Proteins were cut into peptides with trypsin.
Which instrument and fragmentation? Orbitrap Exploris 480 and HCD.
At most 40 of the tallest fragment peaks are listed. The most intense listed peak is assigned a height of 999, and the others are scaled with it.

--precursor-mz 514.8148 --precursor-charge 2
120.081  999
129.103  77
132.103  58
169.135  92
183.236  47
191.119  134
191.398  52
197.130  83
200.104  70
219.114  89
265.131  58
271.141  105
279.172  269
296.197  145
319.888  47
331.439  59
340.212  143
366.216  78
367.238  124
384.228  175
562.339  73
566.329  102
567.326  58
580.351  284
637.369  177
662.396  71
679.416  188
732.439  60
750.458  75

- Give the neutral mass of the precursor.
  The expression (m/z − 1.00728) × 2 evaluates to 1027.615 Da.

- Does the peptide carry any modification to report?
  None to report.

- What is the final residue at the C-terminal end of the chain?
  That is leucine or isoleucine (L/I).

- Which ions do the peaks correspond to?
  132.10,y1
279.17,y2
200.10,b2
271.14,b3
384.23,b4
580.35,b6
679.42,b7
750.46,b8
366.22,b4-18
562.34,b6-18
662.40,b7-17
732.44,b8-18
169.14,int(PV-28)
191.12,int(AF-28)
197.13,int(PV)
219.11,int(AF)
296.20,int(PVV)
367.24,int(PVVA)
120.08,imm(F)

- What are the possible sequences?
  QAAIPVVAFI
ID confidence: almost certain

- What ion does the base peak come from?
  That's imm(F) at m/z 120.081, in other words the immonium ion of phenylalanine.